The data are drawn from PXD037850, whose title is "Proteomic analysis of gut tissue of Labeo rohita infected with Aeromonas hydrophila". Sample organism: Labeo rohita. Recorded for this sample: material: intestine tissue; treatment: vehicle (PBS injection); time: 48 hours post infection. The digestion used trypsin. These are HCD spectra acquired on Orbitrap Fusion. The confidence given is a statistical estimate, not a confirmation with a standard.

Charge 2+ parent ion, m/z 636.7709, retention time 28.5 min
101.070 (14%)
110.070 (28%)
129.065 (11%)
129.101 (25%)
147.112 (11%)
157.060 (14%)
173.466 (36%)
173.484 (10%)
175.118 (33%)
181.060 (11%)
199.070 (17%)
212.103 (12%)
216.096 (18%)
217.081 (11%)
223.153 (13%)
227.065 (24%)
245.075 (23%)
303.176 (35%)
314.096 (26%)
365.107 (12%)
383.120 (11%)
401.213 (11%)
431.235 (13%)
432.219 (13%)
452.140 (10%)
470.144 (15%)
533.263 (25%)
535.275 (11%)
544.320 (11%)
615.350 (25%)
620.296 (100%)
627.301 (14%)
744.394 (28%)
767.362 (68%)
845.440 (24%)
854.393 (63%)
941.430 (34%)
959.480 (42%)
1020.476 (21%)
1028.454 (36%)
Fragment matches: y1 (175.118); y2 (303.176); y3 (432.219); y4 (533.263); y5 (620.296); y6 (767.362); y7 (854.393); y8 (941.430); y9 (1028.454); b2 (245.075); b2-18 (227.065); b3-18 (314.096); a2 (217.081); Q immonium (101.070)
Best candidate: EDSSSFSTEQR (0.99)
Mods: none
Molecular formula: C50H77N15O24
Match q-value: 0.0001
Residues the ladder does not order: E1-D2